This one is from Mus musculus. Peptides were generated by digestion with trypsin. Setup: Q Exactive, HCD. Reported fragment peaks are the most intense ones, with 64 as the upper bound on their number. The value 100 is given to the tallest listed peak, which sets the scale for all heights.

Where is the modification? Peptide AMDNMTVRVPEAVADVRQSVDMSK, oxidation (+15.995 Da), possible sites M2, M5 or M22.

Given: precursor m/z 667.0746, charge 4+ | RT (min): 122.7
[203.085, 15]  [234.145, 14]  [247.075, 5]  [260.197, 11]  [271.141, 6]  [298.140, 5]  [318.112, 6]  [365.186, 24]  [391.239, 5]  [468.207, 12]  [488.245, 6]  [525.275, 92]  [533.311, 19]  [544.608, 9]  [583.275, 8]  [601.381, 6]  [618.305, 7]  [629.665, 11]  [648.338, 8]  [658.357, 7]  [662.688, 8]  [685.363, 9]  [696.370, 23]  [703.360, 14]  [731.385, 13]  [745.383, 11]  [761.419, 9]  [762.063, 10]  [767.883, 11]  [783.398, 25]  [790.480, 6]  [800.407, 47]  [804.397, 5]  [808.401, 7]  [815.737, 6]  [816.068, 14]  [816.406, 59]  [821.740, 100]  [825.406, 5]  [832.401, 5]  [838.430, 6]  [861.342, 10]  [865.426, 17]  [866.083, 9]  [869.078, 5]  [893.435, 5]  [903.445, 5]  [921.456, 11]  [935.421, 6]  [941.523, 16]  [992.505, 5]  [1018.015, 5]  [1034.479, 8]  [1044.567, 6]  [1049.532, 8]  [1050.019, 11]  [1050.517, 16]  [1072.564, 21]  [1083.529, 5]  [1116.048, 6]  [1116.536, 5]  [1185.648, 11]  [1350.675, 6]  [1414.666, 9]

Site: M5. Peptide: AMDNM(ox)TVRVPEAVADVRQSVDMSK. Putting the modification on M5 matches b2 at 203.085, y21^3+ at 783.398 and y22^3+ at 821.740; putting it on M2 does not. The modification must be on M5, not on M22, to fit y3 at 365.186, y9^2+ at 525.275 and y15^2+ at 816.406.

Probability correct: 98%
Assignments:
b2	203.085
y2	234.145
int. MD	247.075
int. PEA	298.140
b3	318.112
y3	365.186
b8^2+	468.207
y9^2+	525.275
y15^3+	544.608
int. PEAVAD	583.275
y11^2+	618.305
y17^3+	629.665
y18^3+	662.688
y19^3+	696.370
y13^2+	703.360
y20^3+	745.383
y14^2+	767.883
y21^3+	783.398
y15^2+	816.406
y22^3+	821.740
y23^3+	865.426
b9	1034.479
Likely also present: AAQIGAHTLSGAC(cam)LDPAAFK, charge 3, m/z 667.01; its peaks: b3 271.141, y5 533.311, y6 648.338, y7 761.419, y8 921.456, y13 1350.675